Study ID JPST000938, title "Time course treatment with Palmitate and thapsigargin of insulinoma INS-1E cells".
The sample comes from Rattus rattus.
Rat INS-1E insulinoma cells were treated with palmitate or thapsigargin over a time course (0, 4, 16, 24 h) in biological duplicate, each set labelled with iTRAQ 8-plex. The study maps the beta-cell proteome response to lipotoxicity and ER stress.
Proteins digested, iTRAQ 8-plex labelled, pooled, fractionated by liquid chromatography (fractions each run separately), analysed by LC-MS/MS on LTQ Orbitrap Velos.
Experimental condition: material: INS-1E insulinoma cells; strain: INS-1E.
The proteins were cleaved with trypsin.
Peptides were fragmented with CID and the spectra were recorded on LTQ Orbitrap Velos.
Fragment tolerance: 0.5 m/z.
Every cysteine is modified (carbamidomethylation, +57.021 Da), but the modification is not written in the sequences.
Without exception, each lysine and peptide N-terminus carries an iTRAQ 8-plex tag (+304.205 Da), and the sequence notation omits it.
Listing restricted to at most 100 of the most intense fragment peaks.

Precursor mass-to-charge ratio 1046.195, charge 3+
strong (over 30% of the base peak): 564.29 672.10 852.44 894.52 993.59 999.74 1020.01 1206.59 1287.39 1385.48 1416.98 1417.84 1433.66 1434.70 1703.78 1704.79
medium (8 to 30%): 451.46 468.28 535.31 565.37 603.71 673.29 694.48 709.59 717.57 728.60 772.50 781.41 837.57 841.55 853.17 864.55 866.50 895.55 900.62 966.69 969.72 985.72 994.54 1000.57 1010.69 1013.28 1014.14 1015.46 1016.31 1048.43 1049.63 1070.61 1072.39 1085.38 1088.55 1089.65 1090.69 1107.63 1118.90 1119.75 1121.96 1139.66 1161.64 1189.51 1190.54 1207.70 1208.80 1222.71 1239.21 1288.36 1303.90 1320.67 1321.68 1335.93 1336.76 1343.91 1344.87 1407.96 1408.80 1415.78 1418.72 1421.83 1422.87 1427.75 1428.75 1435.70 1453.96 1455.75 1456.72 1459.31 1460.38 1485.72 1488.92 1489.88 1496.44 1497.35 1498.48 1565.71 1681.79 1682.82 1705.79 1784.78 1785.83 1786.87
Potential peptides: {"GSDCGIVNVNIPTSGAEIGGAFGGEK with a sodium ion in place of a proton (+21.982 Da); the site is not settled": "90%"}
Neutral mass: 3135.563 Da
Ion assignments: 451.46 = y1; 564.29 = b3; 565.37 = b3 iso1; 694.48 = y4; 781.41 = b5; 841.55 = y5; 852.44 = y15^2+; 894.52 = b6; 895.55 = b6 iso1; 969.72 = y7; 993.59 = b7; 994.54 = b7 iso1; 999.74 = b17^2+; 1015.46 = y18^2+; 1107.63 = b8; 1139.66 = y9; 1206.59 = b9; 1207.70 = b9 iso1; 1287.39 = y23^2+; 1320.67 = b10; 1321.68 = b10 iso1; 1343.91 = b25^2+; 1415.78 = b11-H2O; 1433.66 = b11; 1434.70 = b11 iso1; 1703.78 = y15; 1704.79 = y15 iso1